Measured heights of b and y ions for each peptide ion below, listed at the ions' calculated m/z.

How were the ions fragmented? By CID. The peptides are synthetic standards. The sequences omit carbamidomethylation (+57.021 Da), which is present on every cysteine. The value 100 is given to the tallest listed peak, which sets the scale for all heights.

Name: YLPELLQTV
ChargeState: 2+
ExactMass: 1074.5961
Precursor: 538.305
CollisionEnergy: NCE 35
mzs: [219.1339, 277.1547, 347.1925, 374.2074, 460.2766, 503.2500, 573.3607, 616.3341, 702.4033, 729.4182, 799.4560, 857.4767, 958.5244]
intensities: [8, 10, 52, 4, 28, 10, 6, 24, 2, 100, 6, 12, 18]
annotation: ["y2", "b2", "y3", "b3", "y4", "b4", "y5", "b5", "y6", "b6", "y7", "b7", "b8"]

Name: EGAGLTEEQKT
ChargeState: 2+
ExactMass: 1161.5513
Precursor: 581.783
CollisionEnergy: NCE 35
mzs: [248.1605, 258.1085, 315.1299, 368.1796, 376.2191, 424.7216, 428.2140, 453.2324, 488.7509, 505.2617, 517.2617, 522.2538, 529.2617, 634.3043, 658.3043, 735.3519, 787.3469, 848.4360, 905.4575, 915.4054, 976.4946]
intensities: [20, 4, 4, 4, 11, 4, 18, 7, 20, 25, 7, 41, 5, 32, 11, 100, 9, 9, 16, 30, 4]
annotation: ["y2", "b3", "b4", "y6^2", "y3", "y7^2", "b5", "y8^2", "y9^2", "y4", "y10^2", "b10^2", "b6", "y5", "b7", "y6", "b8", "y7", "y8", "b9", "y9"]

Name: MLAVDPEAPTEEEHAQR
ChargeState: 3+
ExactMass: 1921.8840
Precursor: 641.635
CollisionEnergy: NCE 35
mzs: [245.1318, 316.1689, 415.2374, 511.2736, 530.2643, 548.7545, 584.2731, 627.3171, 648.7944, 697.3207, 754.8342, 804.3685, 839.8870, 896.4290, 1096.5018]
intensities: [15, 18, 8, 1, 13, 2, 3, 2, 1, 65, 55, 58, 100, 18, 3]
annotation: ["b2", "b3", "b4", "y4", "b5", "y9^2", "y10^2", "b6", "y11^2", "y12^2", "y13^2", "y14^2", "y15^2", "y16^2", "y9"]

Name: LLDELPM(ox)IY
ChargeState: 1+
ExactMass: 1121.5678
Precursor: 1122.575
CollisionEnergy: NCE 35
mzs: [442.2006, 471.2449, 539.2534, 584.3290, 652.3375, 681.3818, 828.4172, 896.4070, 941.5012, 1009.4911]
intensities: [2, 4, 100, 5, 8, 5, 17, 4, 74, 3]
annotation: ["y3", "b4", "y4", "b5", "y5", "b6", "b7", "y7", "b8", "y8"]

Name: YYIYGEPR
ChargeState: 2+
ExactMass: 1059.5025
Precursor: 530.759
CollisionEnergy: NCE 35
mzs: [272.1717, 327.1339, 367.6952, 401.2143, 440.2180, 449.2269, 458.2358, 603.2813, 621.2991, 660.3028, 734.3832, 789.3454, 897.4465]
intensities: [10, 66, 4, 4, 32, 1, 37, 16, 78, 2, 100, 7, 2]
annotation: ["y2", "b2", "y6^2", "y3", "b3", "y7^2", "y4", "b4", "y5", "b5", "y6", "b6", "y7"]

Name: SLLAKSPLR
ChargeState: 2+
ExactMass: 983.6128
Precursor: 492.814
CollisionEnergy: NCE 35
mzs: [175.1190, 201.1234, 300.6950, 314.2074, 336.2136, 385.2558, 392.7556, 449.2976, 472.2878, 513.3395, 600.3828, 671.4199, 784.5040, 810.5084]
intensities: [4, 29, 10, 32, 8, 32, 100, 9, 85, 3, 70, 70, 26, 4]
annotation: ["y1", "b2", "y5^2", "b3", "y6^2", "y3", "y7^2", "y8^2", "y4", "b5", "y5", "y6", "y7", "b8"]

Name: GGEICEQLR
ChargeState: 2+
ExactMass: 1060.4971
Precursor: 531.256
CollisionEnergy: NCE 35
mzs: [175.1190, 244.0928, 288.2030, 353.1711, 357.1768, 409.7131, 416.2616, 474.2344, 502.7451, 517.2075, 545.3042, 646.2501, 705.3348, 774.3087, 818.4189, 887.3928]
intensities: [11, 21, 15, 3, 22, 19, 21, 7, 2, 12, 27, 7, 100, 10, 27, 15]
annotation: ["y1", "b3", "y2", "y5^2", "b4", "y6^2", "y3", "y7^2", "y8^2", "b5", "y4", "b6", "y5", "b7", "y6", "b8"]

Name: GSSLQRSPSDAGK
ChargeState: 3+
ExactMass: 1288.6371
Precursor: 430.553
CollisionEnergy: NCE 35
mzs: [145.0608, 275.1714, 287.6452, 345.1768, 358.6879, 407.2143, 409.2118, 473.2354, 477.2303, 508.2438, 529.7831, 573.2991, 574.2831]
intensities: [8, 12, 8, 16, 12, 4, 32, 100, 4, 8, 40, 100, 36]
annotation: ["b2", "y3", "y6^2", "b4", "b7^2", "b8^2", "y8^2", "b5", "y5", "b10^2", "y10^2", "y11^2", "y6"]

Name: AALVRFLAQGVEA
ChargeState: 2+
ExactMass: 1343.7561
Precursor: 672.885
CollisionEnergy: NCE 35
mzs: [219.0975, 256.1656, 318.1660, 355.2340, 375.1874, 485.7953, 503.2460, 511.3351, 514.3060, 545.3062, 563.8402, 574.2831, 601.8482, 628.3615, 637.3668, 658.4035, 687.3672, 771.4875, 834.4356, 842.5247, 970.5833, 990.5367, 1027.6047, 1126.6731]
intensities: [6, 1, 1, 1, 4, 11, 13, 7, 32, 3, 90, 17, 4, 100, 3, 2, 1, 32, 3, 23, 24, 2, 14, 60]
annotation: ["y2", "b3", "y3", "b4", "y4", "b9^2", "y5", "b5", "b10^2", "y10^2", "b11^2", "y6", "y11^2", "b12^2", "y12^2", "b6", "y7", "b7", "y8", "b8", "b9", "y9", "b10", "b11"]

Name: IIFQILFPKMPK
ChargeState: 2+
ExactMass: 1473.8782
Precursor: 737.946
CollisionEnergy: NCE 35
mzs: [227.1754, 244.1656, 374.2438, 375.2061, 487.2988, 502.3024, 503.3010, 550.8470, 600.3538, 615.3865, 616.3672, 624.8623, 664.8936, 681.4043, 728.4705, 747.4222, 860.5063, 875.5389, 972.5917, 973.5903, 1100.6866, 1101.6489, 1231.7272, 1248.7173, 1328.7799]
intensities: [9, 18, 8, 15, 10, 32, 13, 8, 100, 40, 15, 84, 7, 19, 58, 60, 98, 29, 2, 50, 6, 20, 55, 26, 2]
annotation: ["b2", "y2", "b3", "y3", "y8^2", "b4", "y4", "b9^2", "y5", "b5", "b10^2", "y10^2", "b11^2", "y11^2", "b6", "y6", "y7", "b7", "b8", "y8", "b9", "y9", "b10", "y10", "b11"]

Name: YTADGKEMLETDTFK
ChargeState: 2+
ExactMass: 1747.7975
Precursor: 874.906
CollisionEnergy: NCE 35
mzs: [265.1183, 294.1812, 336.1554, 395.2289, 451.1823, 492.7390, 508.2038, 510.2558, 557.2603, 569.7579, 611.3035, 620.2817, 621.3077, 636.2988, 649.8185, 677.7952, 707.3320, 728.3190, 740.3461, 742.8505, 765.3414, 793.3743, 801.8533, 853.4302, 896.3818, 984.4706, 1009.4659, 1113.5133, 1138.5085, 1239.5562, 1241.6083, 1298.6296, 1354.5831, 1413.6566, 1455.6309, 1484.6937, 1585.7415, 1602.6992]
intensities: [5, 8, 3, 26, 28, 3, 5, 13, 2, 3, 43, 3, 3, 15, 30, 8, 23, 23, 43, 82, 25, 41, 8, 59, 15, 56, 25, 100, 26, 7, 18, 66, 34, 16, 11, 15, 3, 8]
annotation: ["b2", "y2", "b3", "y3", "b4", "y8^2", "b5", "y4", "y9^2", "b10^2", "y5", "b11^2", "y10^2", "b6", "y11^2", "b12^2", "y12^2", "b13^2", "y6", "y13^2", "b7", "y14^2", "b14^2", "y7", "b8", "y8", "b9", "y9", "b10", "b11", "y10", "y11", "b12", "y12", "b13", "y13", "y14", "b14"]

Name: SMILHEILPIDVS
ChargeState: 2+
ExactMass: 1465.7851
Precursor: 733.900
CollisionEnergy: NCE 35
mzs: [320.1452, 517.7888, 530.2820, 568.3215, 574.3308, 624.8635, 631.8443, 643.3661, 681.3785, 711.3494, 824.4335, 937.5176, 1034.5703, 1135.6357, 1147.6544, 1248.7198, 1262.6813]
intensities: [2, 2, 61, 4, 2, 27, 18, 13, 88, 3, 18, 100, 1, 2, 9, 5, 6]
annotation: ["y3", "b9^2", "y5", "y10^2", "b10^2", "y11^2", "b11^2", "y6", "b12^2", "b6", "b7", "b8", "b9", "y10", "b10", "y11", "b11"]

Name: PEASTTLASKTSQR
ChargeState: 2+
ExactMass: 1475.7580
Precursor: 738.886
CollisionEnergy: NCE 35
mzs: [227.1026, 298.1397, 385.1718, 390.2096, 445.7563, 486.2195, 491.2572, 496.2802, 544.2852, 546.8040, 587.2672, 590.3200, 619.3522, 625.8386, 651.8304, 690.3599, 700.3512, 706.3842, 771.3883, 777.4213, 858.4203, 890.5054, 986.5153, 991.5531, 1087.5630, 1092.6007, 1179.6328, 1250.6699, 1302.6536, 1379.7125]
intensities: [9, 19, 10, 10, 3, 3, 29, 9, 3, 3, 7, 13, 29, 100, 6, 24, 11, 96, 6, 84, 6, 40, 11, 37, 6, 21, 20, 16, 7, 1]
annotation: ["b2", "b3", "b4", "y3", "y8^2", "b5", "y4", "y9^2", "b11^2", "y10^2", "b6", "y11^2", "y5", "y12^2", "b13^2", "y13^2", "b7", "y6", "b8", "y7", "b9", "y8", "b10", "y9", "b11", "y10", "y11", "y12", "b13", "y13"]